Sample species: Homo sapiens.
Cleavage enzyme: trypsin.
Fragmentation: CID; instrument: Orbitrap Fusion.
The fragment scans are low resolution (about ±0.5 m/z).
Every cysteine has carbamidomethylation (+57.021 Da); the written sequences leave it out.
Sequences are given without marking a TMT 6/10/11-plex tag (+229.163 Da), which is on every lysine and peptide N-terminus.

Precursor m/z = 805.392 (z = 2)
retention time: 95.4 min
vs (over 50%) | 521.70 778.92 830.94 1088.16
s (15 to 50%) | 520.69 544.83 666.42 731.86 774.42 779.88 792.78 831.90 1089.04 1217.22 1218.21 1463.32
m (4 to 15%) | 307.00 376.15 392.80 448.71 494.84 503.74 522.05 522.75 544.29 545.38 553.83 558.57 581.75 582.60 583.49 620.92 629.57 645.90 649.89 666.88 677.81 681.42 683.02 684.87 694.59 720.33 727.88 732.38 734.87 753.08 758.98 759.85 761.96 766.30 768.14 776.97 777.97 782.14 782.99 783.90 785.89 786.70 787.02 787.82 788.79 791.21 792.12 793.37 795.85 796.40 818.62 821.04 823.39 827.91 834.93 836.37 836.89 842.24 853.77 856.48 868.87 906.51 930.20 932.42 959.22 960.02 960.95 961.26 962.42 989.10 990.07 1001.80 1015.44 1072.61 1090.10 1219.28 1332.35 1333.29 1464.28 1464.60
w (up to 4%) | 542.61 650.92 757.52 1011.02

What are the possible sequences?
SWFEPLVEDMQ
Match probability: 0.99

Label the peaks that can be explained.
392.80 y3+, 503.74 y4-H2O+, 521.70 y4+, 620.92 y5+, 649.89 b3+, 650.92 b3+ isotope, 778.92 b4+, 779.88 b4+ isotope, 830.94 y7+, 831.90 y7+ isotope, 960.02 y8+, 960.95 y8+ isotope, 989.10 b6+, 990.07 b6+ isotope, 1088.16 b7+, 1089.04 b7+ isotope, 1217.22 b8+, 1218.21 b8+ isotope, 1332.35 b9+, 1333.29 b9+ isotope, 1463.32 b10+, 1464.28 b10+ isotope